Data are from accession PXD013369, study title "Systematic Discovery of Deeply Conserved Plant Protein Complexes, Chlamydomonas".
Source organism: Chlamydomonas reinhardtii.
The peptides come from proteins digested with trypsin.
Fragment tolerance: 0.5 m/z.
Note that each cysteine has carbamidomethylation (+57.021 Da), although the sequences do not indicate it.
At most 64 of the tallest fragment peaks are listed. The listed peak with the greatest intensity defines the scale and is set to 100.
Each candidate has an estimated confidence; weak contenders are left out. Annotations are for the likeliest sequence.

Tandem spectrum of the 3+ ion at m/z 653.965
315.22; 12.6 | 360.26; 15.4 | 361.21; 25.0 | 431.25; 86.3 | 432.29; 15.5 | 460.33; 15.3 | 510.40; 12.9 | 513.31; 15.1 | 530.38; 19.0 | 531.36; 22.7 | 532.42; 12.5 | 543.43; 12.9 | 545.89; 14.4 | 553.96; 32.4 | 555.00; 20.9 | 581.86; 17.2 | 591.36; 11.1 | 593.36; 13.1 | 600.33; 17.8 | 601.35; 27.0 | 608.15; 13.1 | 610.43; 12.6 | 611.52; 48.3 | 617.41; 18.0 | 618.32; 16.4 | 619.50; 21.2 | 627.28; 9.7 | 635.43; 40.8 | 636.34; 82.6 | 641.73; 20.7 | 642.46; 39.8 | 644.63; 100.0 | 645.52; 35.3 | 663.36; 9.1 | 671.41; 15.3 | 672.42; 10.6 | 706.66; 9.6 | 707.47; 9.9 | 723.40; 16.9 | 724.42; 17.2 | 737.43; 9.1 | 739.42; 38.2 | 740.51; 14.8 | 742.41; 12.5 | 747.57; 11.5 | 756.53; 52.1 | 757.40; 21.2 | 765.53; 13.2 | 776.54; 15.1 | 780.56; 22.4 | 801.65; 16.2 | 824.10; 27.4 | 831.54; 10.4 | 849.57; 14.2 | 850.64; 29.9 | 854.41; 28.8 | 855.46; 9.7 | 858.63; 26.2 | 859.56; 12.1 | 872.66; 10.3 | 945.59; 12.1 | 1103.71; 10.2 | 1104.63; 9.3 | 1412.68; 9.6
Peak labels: y3 = 360.26 | y4 = 431.25 | y5 = 530.38 | y6 = 617.41 | y10(2+) = 510.40 | y11(2+) = 553.96 | y12(2+) = 619.50 | y16(2+) = 858.63 | b6 = 723.40 | b7 = 854.41 | b11(2+) = 608.15 | b14(2+) = 765.53 | y6-NH3 = 600.33 | b12-H2O(2+) = 663.36 | b14-H2O(2+) = 756.53 | b5 or y12-H2O(2+) = 610.43 | y4 isotope = 432.29 | b7 isotope = 855.46
Suggested sequence: LMYDSLMSTGDESVANAR
Match probability: 99%
Molecular formula: C80H130N22O31S2
Theoretical neutral mass: 1958.8714 Da
Explained intensity: 30%
Source protein: Phosphoenolpyruvate carboxylase 1 (Ppc1, P81831)
Residues: 416-433
Measured neutral mass: 1958.873 Da